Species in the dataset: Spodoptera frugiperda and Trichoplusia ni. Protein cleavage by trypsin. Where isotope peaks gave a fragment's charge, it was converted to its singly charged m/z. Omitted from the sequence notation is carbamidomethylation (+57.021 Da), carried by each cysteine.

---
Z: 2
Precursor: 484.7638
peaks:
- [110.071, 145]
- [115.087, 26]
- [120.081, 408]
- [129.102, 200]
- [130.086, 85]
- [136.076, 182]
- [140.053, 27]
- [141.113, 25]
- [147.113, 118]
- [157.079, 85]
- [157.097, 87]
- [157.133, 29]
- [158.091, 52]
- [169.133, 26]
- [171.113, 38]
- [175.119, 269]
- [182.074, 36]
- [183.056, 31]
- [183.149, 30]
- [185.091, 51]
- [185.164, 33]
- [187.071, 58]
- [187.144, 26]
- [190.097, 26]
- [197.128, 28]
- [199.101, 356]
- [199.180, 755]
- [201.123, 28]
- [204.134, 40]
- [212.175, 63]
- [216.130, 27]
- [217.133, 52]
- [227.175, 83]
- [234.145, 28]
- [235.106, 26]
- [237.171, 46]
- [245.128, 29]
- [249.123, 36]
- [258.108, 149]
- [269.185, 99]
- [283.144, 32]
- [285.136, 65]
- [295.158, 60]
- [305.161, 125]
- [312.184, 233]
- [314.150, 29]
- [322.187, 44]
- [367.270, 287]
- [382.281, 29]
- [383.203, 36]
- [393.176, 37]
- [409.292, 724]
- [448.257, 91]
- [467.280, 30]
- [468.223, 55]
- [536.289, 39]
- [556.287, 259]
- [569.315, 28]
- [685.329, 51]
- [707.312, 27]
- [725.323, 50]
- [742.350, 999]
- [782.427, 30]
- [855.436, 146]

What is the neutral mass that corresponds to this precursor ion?
It is 967.513 Da, since (m/z − 1.00728) × 2 gives that value.

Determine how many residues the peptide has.
Length: 8 residues.

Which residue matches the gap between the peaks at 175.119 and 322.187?
A residue mass of 147.068, that of phenylalanine (F), matches the observed gap of 147.068.

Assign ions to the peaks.
175.119 y1+, 322.187 y2+, 556.287 y4+, 685.329 y5+, 742.350 y6+, 855.436 y7+, 227.175 b2+, 158.091 y1-NH3+, 305.161 y2-NH3+, 468.223 y3-NH3+, 725.323 y6-NH3+, 199.180 a2+, 171.113 IG internal, 187.071 GE internal, 235.106 AY internal, 258.108 GEA internal, 120.081 F immonium, 136.076 Y immonium

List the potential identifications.
1. LIGEAYFR (prob. 0.99)